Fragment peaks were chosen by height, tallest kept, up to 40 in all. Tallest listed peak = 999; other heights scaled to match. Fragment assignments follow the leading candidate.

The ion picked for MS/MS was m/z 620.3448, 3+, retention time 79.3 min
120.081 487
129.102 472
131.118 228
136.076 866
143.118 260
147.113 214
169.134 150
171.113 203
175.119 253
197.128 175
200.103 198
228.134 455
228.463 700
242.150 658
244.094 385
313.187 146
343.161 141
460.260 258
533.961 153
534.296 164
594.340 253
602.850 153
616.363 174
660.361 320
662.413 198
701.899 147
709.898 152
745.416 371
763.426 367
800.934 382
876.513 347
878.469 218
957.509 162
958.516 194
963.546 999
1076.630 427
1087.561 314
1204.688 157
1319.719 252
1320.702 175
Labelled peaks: immonium F at 120.081, y1-H2O at 129.102, internal-AV-CO at 143.118, y1 at 147.113, internal-AV at 171.113, internal-QA at 200.103, b3 at 242.150, internal-DQ at 244.094, internal-ALQ at 313.187, internal-VDQ at 343.161, y4 at 460.260, y10-NH3 2+ at 594.340, y10 2+ at 602.850, y5 at 616.363, y11 2+ at 660.361, y12 2+ at 709.898, y13 2+ at 745.416, y6 at 763.426, y14-NH3 2+ at 800.934, y7 at 876.513, b9-H2O at 878.469, y8 at 963.546, y9 at 1076.630, y10 at 1204.688, y11 at 1319.719
Proposed sequence: GALQAVDQLSLFRPLCK (99%)
PTMs: none
Molecular formula: C83H139N23O23S
Monoisotopic mass: 1858.0135 Da
Precursor error: -0.5 ppm
Share of listed intensity explained: 65%
Backbone bonds with an ion: 12 of 16
Protein's organism: Homo sapiens
Stretches of unproven order: G1-L3, P14-C16

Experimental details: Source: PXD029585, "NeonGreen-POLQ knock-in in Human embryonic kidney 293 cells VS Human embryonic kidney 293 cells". Biological source: Homo sapiens. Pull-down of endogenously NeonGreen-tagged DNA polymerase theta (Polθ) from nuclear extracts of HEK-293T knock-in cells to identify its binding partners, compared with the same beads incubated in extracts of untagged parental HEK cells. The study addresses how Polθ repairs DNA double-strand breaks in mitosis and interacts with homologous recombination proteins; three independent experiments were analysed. The sample: strain: HEK-293T; material: nuclear extract; extract: mNeonGreen-Trap immunoprecipitation. Digestion of the proteins employed trypsin. Mass spectrometer: Orbitrap Exploris 480. Fragmentation method: HCD.